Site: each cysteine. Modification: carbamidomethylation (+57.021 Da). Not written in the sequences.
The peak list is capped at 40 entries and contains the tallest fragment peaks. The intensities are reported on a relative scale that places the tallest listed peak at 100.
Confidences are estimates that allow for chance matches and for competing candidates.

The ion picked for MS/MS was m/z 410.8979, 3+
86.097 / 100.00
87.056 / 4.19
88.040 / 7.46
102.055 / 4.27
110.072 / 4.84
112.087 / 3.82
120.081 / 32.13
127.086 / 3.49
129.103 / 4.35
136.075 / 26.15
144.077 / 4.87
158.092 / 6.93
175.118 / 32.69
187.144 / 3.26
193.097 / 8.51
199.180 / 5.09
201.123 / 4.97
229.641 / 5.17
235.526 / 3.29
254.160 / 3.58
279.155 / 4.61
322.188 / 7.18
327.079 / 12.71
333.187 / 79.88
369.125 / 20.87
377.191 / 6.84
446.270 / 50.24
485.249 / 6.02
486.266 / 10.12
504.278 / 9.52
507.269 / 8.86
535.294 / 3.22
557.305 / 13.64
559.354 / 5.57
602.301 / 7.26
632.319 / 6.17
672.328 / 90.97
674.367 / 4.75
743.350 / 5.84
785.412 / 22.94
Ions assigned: y1 +R 175.12, y3 +SA 333.19, y4 +L 446.27, y5 +L 559.35, b4 486.27, b5 +A 557.31, b5(2+) 279.16, b6 +D 672.33, b7 +L 785.41, y1-NH3 158.09, LS internal 201.12, imm. L/I 86.10, imm. D 88.04, imm. R-NH3 112.09
Best hit: TRDIADLLSAR (99%)
Modifications: none
Cleavages seen: 6 of 10
Protein match: Phosphate acetyltransferase (pta, Q9I5A5)
Species: Pseudomonas aeruginosa
Observed mass: 1229.672 Da

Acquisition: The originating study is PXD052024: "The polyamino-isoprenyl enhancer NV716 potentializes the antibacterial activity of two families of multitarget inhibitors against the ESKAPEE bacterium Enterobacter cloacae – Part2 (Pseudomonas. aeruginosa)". Organism(s): Pseudomonas aeruginosa BWHPSA046. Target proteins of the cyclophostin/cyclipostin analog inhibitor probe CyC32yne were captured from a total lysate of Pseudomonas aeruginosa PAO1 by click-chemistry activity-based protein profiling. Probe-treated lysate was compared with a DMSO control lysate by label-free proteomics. The sample: strain: PAO1; material: total cell lysate; extract: streptavidin enrichment of desthiobiotin-clicked proteins. Proteins were digested with trypsin. Acquired on Q Exactive Plus. Fragments with a clear isotope pattern were recalculated as singly charged ions.